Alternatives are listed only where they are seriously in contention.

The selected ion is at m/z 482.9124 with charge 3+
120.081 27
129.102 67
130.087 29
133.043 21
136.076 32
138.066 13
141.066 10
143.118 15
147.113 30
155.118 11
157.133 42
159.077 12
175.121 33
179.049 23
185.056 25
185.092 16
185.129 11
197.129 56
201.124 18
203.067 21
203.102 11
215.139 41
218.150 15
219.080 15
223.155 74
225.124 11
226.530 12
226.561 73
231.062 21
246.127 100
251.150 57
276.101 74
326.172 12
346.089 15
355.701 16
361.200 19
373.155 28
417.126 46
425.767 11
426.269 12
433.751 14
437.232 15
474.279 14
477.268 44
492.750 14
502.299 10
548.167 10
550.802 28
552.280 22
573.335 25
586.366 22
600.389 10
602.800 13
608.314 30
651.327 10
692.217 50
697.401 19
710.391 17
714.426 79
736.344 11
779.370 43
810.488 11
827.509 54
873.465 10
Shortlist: {"ELTTEYHAGNIAK": "99%"}
Modified residues: none
Chemical formula: C63H99N17O22
Theoretical neutral mass: 1445.7151 Da
Intensity explained: 23%
Backbone bonds with an ion: 8 of 12
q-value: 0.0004
Organism: Fervidobacterium changbaicum
Neutral mass: 1445.715 Da
Fragment assignments: 129.102: y1-H2O | 130.087: y1-NH3 | 136.076: immonium Y | 147.113: y1 | 201.124: y2-NH3 | 215.139: a2 | 218.150: y2 | 225.124: b2-H2O | 326.172: b3-H2O | 355.701: y7++ | 437.232: y8++ | 492.750: y9-H2O++ | 502.299: y5 | 552.280: y10++ | 573.335: y6 | 602.800: y11++ | 710.391: y7 | 873.465: y8

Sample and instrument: The sample material stems from Fervidobacterium changbaicum. Sample details: strain: CBS-1; genome: CP026721. The digestion used trypsin. Instrument of acquisition: Orbitrap Exploris 480.